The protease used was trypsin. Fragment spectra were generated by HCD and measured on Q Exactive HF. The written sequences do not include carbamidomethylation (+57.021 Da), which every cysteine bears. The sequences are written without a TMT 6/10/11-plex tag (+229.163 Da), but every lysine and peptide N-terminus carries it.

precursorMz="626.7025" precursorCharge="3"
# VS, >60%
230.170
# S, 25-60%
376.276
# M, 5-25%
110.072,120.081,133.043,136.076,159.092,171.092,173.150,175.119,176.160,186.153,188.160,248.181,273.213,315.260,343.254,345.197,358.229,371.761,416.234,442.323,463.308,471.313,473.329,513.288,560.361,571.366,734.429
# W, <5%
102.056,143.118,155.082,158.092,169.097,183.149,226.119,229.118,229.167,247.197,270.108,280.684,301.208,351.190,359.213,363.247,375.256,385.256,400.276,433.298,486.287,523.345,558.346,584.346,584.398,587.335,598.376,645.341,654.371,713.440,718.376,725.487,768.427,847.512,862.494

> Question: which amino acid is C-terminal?
Lysine, symbol K.

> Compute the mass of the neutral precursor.
In daltons, 1877.086, from (m/z − 1.00728) × 3.

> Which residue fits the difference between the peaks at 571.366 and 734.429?
Measured gap 163.063 versus residue mass 163.063: a match to tyrosine (Y).

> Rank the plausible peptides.
#1 IVEYLCEPLRK - 0.99

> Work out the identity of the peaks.
ion	m/z
immonium E	102.056
immonium C(cam)	133.043
immonium Y	136.076
intact tag	230.170
a_1	315.260
b_1	343.254
y_4-NH3^2+	363.247
y_4^2+	371.761
y_1	376.276
b_2	442.323
b_3	571.366
y_8^2+	654.371
y_4-NH3	725.487
b_4	734.429
y_10^2+	768.427
b_5	847.512

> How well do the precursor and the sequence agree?
Against the calculated m/z of 626.7023, the error is +0.3 ppm.